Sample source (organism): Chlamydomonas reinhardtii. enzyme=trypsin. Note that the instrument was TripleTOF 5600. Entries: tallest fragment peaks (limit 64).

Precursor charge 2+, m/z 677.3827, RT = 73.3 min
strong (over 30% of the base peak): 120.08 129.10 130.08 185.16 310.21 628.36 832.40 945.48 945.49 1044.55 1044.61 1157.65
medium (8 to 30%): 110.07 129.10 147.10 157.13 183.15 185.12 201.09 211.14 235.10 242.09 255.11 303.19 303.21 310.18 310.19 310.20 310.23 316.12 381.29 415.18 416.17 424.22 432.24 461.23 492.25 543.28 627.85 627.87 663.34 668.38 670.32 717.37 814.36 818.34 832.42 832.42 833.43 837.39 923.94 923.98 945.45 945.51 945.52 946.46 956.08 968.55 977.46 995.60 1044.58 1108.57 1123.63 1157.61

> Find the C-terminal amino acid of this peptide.
That is lysine (K).

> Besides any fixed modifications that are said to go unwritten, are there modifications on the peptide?
The answer is no.

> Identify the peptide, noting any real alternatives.
VPLVLDDAVEGVK (confidence 99%)

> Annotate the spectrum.
- 303.21: y3
- 432.24: y4
- 717.37: y7
- 832.40: y8
- 945.49: y9
- 1044.55: y10
- 1157.65: y11
- 627.85: y12^2
- 310.21: b3
- 1108.57: b11
- 129.10: y1-H2O
- 668.38: precursor-H2O^2

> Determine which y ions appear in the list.
y3, y4, y7, y8, y9, y10, y11 and y12.

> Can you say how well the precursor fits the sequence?
m/z (calc) = 677.3848; error = -3.2 ppm.